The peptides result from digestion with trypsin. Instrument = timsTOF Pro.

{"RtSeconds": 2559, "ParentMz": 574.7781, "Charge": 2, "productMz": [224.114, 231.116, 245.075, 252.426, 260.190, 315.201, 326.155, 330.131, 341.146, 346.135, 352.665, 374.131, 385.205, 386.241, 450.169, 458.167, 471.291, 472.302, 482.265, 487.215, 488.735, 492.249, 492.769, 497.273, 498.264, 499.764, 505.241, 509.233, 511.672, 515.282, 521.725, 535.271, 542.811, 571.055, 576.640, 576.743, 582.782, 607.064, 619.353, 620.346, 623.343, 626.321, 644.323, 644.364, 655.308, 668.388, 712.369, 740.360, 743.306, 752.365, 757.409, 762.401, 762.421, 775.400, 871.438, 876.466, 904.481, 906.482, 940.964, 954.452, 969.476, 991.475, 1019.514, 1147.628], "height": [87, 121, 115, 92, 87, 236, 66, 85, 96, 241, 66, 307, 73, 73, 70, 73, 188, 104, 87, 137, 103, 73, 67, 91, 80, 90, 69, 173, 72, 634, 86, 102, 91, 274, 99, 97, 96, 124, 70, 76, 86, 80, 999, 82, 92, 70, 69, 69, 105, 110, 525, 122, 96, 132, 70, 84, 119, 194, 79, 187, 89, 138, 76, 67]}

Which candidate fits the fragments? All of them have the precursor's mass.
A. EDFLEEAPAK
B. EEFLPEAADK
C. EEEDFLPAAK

Which one? A, EDFLEEAPAK. Looking at matched b and y ions, we get 8 for A, 1 for B and 2 for C.

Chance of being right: 99%
Fragment annotation: 245.075 is b2, 315.201 is y3, 330.131 is internal EEA, 374.131 is b3-H2O, 386.241 is y4, 487.215 is b4-H2O, 497.273 is y5-H2O, 498.264 is y5-NH3, 515.282 is y5, 626.321 is y6-H2O, 644.323 is y6, 757.409 is y7, 904.481 is y8, 1019.514 is y9